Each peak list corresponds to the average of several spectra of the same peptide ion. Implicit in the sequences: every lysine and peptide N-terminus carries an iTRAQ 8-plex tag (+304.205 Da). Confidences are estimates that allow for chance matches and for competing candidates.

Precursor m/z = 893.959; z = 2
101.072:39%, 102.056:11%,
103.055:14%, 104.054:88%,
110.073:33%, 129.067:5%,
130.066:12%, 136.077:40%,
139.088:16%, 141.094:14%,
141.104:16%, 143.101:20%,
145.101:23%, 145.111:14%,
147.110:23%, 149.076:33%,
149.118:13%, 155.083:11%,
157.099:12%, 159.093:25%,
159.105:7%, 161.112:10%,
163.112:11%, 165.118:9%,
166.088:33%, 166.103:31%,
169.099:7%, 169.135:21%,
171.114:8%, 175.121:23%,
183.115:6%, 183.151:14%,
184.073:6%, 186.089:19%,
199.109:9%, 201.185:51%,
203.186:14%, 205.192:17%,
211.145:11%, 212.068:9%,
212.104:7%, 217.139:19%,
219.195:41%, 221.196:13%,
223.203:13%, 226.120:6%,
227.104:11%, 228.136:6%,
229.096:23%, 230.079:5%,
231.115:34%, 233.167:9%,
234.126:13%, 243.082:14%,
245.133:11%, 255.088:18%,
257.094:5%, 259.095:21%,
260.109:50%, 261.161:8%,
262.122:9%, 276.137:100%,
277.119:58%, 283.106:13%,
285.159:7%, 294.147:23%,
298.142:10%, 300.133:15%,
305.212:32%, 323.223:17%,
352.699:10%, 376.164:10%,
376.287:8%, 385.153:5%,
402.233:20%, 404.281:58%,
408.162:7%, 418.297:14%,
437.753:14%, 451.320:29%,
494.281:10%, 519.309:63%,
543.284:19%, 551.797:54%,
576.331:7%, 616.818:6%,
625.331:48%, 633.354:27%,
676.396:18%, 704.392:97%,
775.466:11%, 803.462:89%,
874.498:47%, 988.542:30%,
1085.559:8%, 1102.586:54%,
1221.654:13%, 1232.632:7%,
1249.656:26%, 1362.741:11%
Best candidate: VDGGAVANNFLMQF [99%]
Modified residues: only the fixed ones
Calculated mass: 1785.9027 Da
Source protein: Glycerol kinase (glpK, P0A6F3)
Position in protein: 409-422
Protein's organism: Escherichia coli
Residues the ladder does not order: none
Matched peaks: 101.07 immonium Q, 104.05 immonium M, 166.09 y1, 186.09 int(GGA), 228.14 int(GAV), 230.08 int(DGG), 276.14 y2-H2O, 277.12 y2-NH3, 285.16 int(VAN), 294.15 y2, 300.13 int(ANN), 305.21 whole tag, 376.16 int(NNF), 376.29 a1, 404.28 b1, 408.16 y3-NH3, 519.31 b2, 576.33 b3, 633.35 b4, 676.40 a5, 704.39 b5, 775.47 a6, 803.46 b6, 874.50 b7, 988.54 b8, 1085.56 b9-NH3, 1102.59 b9, 1221.65 a10, 1232.63 b10-NH3, 1249.66 b10, 1362.74 b11

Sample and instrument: Organism: Escherichia coli. Ions fragmented via HCD.